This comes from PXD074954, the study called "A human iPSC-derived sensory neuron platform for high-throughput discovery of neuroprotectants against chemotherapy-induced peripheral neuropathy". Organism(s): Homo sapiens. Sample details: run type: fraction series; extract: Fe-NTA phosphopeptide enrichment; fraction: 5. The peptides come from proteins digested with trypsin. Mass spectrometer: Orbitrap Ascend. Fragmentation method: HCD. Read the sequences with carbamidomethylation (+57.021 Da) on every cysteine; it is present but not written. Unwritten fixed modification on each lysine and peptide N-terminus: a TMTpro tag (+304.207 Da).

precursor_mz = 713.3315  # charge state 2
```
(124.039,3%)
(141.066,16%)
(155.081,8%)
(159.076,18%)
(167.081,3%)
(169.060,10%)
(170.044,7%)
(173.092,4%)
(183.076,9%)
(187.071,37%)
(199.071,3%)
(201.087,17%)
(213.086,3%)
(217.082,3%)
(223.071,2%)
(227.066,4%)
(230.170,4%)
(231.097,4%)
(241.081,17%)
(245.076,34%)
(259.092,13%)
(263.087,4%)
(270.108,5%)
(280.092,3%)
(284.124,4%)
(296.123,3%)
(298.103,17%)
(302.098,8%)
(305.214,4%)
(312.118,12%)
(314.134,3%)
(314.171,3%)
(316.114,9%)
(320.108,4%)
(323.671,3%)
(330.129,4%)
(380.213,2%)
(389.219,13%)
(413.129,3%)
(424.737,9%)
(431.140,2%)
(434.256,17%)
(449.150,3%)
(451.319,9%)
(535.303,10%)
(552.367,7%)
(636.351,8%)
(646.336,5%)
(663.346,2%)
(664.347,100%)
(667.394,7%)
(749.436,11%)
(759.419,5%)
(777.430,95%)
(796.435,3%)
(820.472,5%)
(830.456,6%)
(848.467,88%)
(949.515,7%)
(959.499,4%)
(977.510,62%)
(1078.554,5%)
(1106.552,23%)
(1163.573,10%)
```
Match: ETELAEEGED
Probability: 0.99
Modifications: only the fixed ones; Molecular formula: C52[13C]7H93N11[15N]2O27; Share of listed intensity explained: 84%; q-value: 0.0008; Source protein: Band 4.1-like protein 2 (EPB41L2, O43491)
Peaks accounted for: internal-EG-CO = 159.08, internal-EG-H2O = 169.06, internal-AE-CO = 173.09, internal-AE-H2O = 183.08, internal-EG = 187.07, internal-AE = 201.09, internal-TE-H2O = 213.09, internal-TE = 231.10, internal-EE-H2O = 241.08, y2-H2O = 245.08, internal-EE = 259.09, y2 = 263.09, internal-EEG-H2O = 298.10, y3-H2O = 302.10, whole tag = 305.21, internal-AEE-H2O = 312.12, internal-ELA = 314.17, internal-EEG = 316.11, y3 = 320.11, internal-AEE = 330.13, y4-H2O = 431.14, b1 = 434.26, y4 = 449.15, b2 = 535.30, a3 = 636.35, b3-H2O = 646.34, b3 = 664.35, a4 = 749.44, b4-H2O = 759.42, b4 = 777.43, a5 = 820.47, b5-H2O = 830.46, b5 = 848.47, a6 = 949.52, b6-H2O = 959.50, b6 = 977.51, a7 = 1078.55, b7 = 1106.55, b8 = 1163.57